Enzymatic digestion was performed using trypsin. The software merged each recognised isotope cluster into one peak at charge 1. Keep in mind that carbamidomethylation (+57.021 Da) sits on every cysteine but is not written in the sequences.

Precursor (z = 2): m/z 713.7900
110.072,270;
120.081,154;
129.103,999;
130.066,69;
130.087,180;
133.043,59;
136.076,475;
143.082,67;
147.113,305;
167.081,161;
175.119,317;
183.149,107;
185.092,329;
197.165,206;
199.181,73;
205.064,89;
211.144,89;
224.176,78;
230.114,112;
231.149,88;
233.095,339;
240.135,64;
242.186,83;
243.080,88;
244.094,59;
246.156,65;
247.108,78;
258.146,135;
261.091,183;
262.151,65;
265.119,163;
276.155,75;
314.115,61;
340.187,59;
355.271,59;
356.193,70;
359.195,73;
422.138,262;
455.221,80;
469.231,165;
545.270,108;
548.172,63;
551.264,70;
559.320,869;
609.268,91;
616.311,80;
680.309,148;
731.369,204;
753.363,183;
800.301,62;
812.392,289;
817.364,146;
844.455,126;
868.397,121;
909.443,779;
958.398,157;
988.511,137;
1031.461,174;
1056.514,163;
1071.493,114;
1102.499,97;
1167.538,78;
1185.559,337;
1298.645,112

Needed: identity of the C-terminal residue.
That is lysine (K).

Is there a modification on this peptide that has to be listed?
Yes. The peptide carries the following: oxidation on M9.

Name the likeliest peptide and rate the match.
EMAYDHAWM(+15.99)EK 99%

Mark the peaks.
H immonium	110.072
y_1-H2O	129.103
y_1-NH3	130.087
Y immonium	136.076
y_1	147.113
a_2	233.095
b_2-H2O	243.080
y_2-H2O	258.146
b_2	261.091
y_2	276.155
b_3-H2O	314.115
y_3-CH4SO	359.195
y_4-CH4SO	545.270
y_4	609.268
y_5-CH4SO	616.311
y_5	680.309
y_6-CH4SO	753.363
b_7-H2O	800.301
y_6	817.364
y_7-CH4SO	868.397
y_8-CH4SO	1031.461
y_9-CH4SO	1102.499

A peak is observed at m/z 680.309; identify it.
The peak at m/z 680.309 is y_5: the last 5 residues (AWMEK), charge 1+.

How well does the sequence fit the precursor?
The calculated m/z is 713.7919, so the error is -2.7 ppm.